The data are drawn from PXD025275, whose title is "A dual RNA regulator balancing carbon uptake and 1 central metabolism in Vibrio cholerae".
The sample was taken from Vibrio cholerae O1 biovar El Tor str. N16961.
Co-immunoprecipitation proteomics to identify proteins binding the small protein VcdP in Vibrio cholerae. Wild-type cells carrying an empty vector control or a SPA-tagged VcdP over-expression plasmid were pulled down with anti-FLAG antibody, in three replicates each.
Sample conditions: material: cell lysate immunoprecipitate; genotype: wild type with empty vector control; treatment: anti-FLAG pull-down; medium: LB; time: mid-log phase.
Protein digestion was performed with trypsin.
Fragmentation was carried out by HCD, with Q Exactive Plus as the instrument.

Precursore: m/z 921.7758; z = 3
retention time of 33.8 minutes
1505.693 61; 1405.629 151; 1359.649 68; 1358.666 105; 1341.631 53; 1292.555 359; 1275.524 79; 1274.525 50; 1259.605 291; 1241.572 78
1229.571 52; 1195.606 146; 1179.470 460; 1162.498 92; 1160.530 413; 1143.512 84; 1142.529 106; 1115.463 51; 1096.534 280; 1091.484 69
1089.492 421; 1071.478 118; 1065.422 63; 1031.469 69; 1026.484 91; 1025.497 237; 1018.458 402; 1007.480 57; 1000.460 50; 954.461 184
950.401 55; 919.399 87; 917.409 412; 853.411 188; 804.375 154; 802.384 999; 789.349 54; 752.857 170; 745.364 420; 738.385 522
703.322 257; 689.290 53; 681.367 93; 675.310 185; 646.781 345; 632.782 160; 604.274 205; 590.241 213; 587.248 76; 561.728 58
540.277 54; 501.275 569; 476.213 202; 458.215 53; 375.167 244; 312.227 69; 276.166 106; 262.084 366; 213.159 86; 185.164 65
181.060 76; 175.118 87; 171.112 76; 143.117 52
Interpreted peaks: 175.118 (y1) | 276.166 (y2) | 501.275 (y4) | 745.364 (y6) | 802.384 (y7) | 917.409 (y8) | 1018.458 (y9) | 1089.492 (y10) | 1160.530 (y11) | 1259.605 (y12) | 1358.666 (y13) | 950.401 (b9) | 1065.422 (b10) | 1179.470 (b12) | 1292.555 (b13) | 1405.629 (b14) | 681.367 (y6-CH4SO) | 738.385 (y7-CH4SO) | 853.411 (y8-CH4SO) | 954.461 (y9-CH4SO) | 1025.497 (y10-CH4SO) | 1071.478 (y10-H2O) | 1096.534 (y11-CH4SO) | 1142.529 (y11-H2O) | 1143.512 (y11-NH3) | 1195.606 (y12-CH4SO) | 1341.631 (y13-NH3) | 1275.524 (b13-NH3) | 143.117 (internal GI-CO) | 171.112 (internal GI) | 185.164 (internal LV-CO) | 213.159 (internal LV) | 312.227 (internal LVV)
Call: NMITGAAQM[Dioxidation]DGGILVVAATDGPM[Oxidation]PQTR
P(correct): 0.45
Competing matches: NM[Dioxidation]ITGAAQMDGGILVVAATDGPM[Oxidation]PQTR, 0.35
Measured neutral mass: 2762.306 Da